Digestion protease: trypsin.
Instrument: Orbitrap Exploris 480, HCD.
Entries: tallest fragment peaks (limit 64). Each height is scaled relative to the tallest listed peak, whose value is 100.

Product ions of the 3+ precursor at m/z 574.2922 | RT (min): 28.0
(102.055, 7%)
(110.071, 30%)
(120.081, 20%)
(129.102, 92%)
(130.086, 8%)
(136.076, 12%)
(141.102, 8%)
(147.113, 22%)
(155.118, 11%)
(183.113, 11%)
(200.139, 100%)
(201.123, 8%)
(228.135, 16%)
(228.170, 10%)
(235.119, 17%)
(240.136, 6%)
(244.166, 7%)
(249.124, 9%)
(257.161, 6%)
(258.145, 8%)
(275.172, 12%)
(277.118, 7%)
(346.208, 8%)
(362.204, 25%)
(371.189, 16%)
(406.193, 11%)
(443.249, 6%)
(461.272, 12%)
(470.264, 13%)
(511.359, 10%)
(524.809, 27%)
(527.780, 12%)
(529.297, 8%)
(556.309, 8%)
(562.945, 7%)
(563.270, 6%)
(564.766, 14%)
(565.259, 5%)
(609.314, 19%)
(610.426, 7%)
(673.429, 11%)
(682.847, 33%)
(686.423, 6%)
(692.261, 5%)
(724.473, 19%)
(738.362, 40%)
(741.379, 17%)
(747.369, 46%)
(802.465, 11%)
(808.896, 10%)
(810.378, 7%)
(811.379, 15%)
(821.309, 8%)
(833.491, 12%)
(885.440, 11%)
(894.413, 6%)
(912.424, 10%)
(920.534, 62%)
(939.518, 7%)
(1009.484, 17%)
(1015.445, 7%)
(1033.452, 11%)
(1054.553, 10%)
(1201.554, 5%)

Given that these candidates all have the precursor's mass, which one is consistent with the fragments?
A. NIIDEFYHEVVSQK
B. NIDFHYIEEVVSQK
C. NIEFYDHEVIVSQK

Select C (NIEFYDHEVIVSQK). Totals of matched b and y ions: 6 for A, 6 for B and 14 for C.

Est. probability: 0.99
Matched peaks: imm. E (102.055), imm. H (110.071), imm. F (120.081), y1-H2O (129.102), y1-NH3 (130.086), imm. Y (136.076), y1 (147.113), a2 (200.139), b2 (228.135), internal EF-CO (249.124), y2-H2O (257.161), y2-NH3 (258.145), y2 (275.172), internal EF (277.118), y3 (362.204), y4 (461.272), y8++ (470.264), y9++ (527.780), b9-H2O++ (565.259), y10++ (609.314), y6 (673.429), y11++ (682.847), y12-H2O++ (738.362), y12++ (747.369), y7 (802.465), y8 (939.518), y9 (1054.553)